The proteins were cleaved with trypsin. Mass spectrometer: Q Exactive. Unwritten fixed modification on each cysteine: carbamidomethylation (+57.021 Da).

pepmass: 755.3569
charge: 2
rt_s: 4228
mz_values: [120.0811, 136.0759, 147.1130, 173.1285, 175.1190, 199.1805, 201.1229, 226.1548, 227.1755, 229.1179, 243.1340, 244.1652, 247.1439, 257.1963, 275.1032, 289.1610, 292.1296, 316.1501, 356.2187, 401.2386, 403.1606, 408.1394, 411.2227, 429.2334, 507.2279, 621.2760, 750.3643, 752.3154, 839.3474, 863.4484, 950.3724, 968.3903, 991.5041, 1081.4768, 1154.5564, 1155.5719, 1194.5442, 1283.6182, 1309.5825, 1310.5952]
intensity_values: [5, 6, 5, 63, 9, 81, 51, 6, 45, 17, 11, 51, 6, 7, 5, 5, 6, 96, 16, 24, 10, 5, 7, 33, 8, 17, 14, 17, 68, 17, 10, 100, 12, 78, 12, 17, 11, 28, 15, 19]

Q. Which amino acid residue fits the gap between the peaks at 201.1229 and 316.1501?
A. The separation is 115.0272, consistent with aspartate (D) at residue mass 115.0269.

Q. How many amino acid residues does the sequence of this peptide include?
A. 13 residues long.

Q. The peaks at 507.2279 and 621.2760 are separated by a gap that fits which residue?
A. With a residue mass of 114.0429, asparagine (N) matches the gap of 114.0481.

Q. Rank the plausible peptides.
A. SIDIIESMNSMNR (99%)

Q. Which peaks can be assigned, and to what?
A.
| m/z | ion |
|---|---|
| 173.1285 | a2 |
| 175.1190 | y1 |
| 201.1229 | b2 |
| 229.1179 | ID internal |
| 243.1340 | IE internal |
| 289.1610 | y2 |
| 316.1501 | b3 |
| 401.2386 | a4 |
| 411.2227 | b4-H2O |
| 429.2334 | b4 |
| 507.2279 | y4 |
| 621.2760 | y5 |
| 752.3154 | y6 |
| 839.3474 | y7 |
| 950.3724 | y8-H2O |
| 968.3903 | y8 |
| 1081.4768 | y9 |
| 1309.5825 | y11 |
| 1310.5952 | y11 iso1 |
Probable second peptide in the scan: IIEYQLDEYVPK (2+, m/z 755.39): y1 147.1130, b2 227.1755, y2 244.1652, b3 356.2187, y6 750.3643, y7 863.4484, y8 991.5041, y10 1283.6182